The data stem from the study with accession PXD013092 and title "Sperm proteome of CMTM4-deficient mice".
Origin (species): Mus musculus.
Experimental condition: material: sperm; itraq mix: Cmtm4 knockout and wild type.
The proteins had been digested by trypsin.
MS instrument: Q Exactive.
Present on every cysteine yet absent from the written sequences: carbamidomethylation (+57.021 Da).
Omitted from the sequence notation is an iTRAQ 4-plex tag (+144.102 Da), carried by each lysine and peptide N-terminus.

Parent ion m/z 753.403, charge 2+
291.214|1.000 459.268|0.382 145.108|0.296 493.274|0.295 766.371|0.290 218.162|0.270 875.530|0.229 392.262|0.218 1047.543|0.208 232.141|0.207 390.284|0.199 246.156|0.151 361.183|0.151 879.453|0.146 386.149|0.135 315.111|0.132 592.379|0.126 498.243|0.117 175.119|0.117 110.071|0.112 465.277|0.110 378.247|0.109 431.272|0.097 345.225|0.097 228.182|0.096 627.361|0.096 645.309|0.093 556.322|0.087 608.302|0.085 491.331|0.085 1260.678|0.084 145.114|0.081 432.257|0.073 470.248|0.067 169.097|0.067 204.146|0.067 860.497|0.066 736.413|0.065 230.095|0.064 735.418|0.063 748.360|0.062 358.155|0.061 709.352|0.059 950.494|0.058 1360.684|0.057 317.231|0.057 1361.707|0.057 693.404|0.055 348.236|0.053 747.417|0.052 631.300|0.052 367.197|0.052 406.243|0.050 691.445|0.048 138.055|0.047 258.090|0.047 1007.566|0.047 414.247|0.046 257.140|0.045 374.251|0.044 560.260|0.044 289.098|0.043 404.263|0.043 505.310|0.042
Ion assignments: 291.214 is y(1), 406.243 is y(2), 493.274 is y(3), 608.302 is y(4), 709.352 is y(5), 766.371 is y(6), 879.453 is y(7), 950.494 is y(8), 1047.543 is y(9), 232.141 is b(1), 345.225 is b(2), 459.268 is b(3), 556.322 is b(4), 627.361 is b(5), 748.360 is y(6)-H2O, 204.146 is a(1), 317.231 is a(2), 431.272 is a(3), 169.097 is internal PA, 145.108 is tag ion
Matches:
1. SLNPAIGTDSDK (almost certain, 99%)
Modified residues: only the fixed ones | Elemental formula: C58[13C]6H108N16[15N]2O23 | Matched intensity: 48% | Bonds covered: 11 of 11 | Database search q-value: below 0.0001